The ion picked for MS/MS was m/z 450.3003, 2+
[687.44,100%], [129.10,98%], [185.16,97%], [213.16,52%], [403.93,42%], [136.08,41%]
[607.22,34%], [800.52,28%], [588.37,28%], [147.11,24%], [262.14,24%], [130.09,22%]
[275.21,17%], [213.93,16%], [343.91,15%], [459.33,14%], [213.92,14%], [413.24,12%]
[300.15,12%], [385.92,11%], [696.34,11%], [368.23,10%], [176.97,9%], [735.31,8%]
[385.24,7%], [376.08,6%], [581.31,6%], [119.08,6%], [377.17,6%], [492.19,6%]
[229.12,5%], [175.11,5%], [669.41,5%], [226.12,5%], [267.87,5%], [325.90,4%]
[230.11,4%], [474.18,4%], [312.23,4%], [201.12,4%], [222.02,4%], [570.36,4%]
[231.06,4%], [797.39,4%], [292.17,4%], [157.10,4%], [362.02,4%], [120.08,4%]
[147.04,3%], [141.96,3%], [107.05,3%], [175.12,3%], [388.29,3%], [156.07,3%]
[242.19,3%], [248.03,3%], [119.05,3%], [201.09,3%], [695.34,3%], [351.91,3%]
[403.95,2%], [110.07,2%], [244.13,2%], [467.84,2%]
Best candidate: VLVEAIKK (almost certain, 99%)
Error: +1.0 ppm | Explained intensity: 59% | Bond coverage: 7 of 7 | Protein: Dihydroxy-acid dehydratase (ilvD, P74689) | Residues: 238-245 | Neutral mass: 898.586 Da | Stretches of unproven order: none
Ion assignments: {"y1-H2O": 129.10, "y1-NH3": 130.09, "y1": 147.11, "a2": 185.16, "int. EA": 201.09, "int. VE-CO": 201.12, "b2": 213.16, "int. VE": 229.12, "int. IK": 242.19, "y2": 275.21, "int. VEA": 300.15, "b3": 312.23, "y3": 388.29, "int. LVEA": 413.24, "y4": 459.33, "y5-H2O": 570.36, "y5": 588.37, "y6": 687.44, "y7": 800.52}

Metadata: This sample is of Synechocystis sp. PCC 6803 origin. Sample details: strain: PCC 6803 wild type; material: cells; genotype: wild type carrying rhamnose-inducible FLAG-tagged protein plasmid; medium: CD medium, high-density cultivation; time: 24 h after rhamnose induction; extract: anti-FLAG co-immunoprecipitation eluate. The proteins were cleaved with trypsin. The instrument was Q Exactive HF. These are deconvoluted peaks, so an ion of higher charge, the precursor included, can appear at its 1+ m/z.